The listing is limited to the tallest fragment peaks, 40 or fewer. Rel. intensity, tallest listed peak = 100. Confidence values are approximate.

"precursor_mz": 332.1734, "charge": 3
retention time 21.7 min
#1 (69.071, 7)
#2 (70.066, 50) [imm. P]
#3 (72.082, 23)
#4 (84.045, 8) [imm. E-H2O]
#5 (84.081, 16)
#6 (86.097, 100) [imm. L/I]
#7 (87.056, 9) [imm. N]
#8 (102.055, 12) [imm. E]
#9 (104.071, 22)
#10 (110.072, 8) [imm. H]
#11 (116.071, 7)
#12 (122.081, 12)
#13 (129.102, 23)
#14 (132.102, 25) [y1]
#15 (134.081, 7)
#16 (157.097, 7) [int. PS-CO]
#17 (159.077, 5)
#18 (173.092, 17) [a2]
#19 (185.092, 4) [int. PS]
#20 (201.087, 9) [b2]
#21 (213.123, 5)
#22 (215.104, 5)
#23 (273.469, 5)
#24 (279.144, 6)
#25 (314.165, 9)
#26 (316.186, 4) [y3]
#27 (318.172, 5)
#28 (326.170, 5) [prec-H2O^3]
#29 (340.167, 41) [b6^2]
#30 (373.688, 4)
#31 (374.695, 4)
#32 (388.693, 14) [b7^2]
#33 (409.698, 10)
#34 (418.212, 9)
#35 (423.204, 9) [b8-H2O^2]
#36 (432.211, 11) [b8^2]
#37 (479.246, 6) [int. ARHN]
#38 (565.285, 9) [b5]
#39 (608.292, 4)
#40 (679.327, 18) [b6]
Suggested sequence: AEARHNPSI, 0.99
Formula: C41H67N15O14
Theoretical neutral mass: 993.4992 Da
Precursor error: -0.8 ppm
Bonds covered: 5 of 8
Source protein: E3 ubiquitin-protein ligase RNF19A (RNF19A, Q9NV58)
Organism: Homo sapiens

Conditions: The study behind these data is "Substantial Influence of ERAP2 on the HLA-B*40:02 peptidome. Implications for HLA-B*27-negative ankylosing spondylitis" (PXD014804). The sample material stems from Homo sapiens. The sample: strain: HMy2.C1R transfected with HLA-B*40:02; material: B lymphoblastoid cells; extract: HLA class I-bound peptides (W6/32 immunoaffinity, acid elution). These are peptides measured without any protease digest. Spectra were recorded on Q Exactive using HCD fragmentation.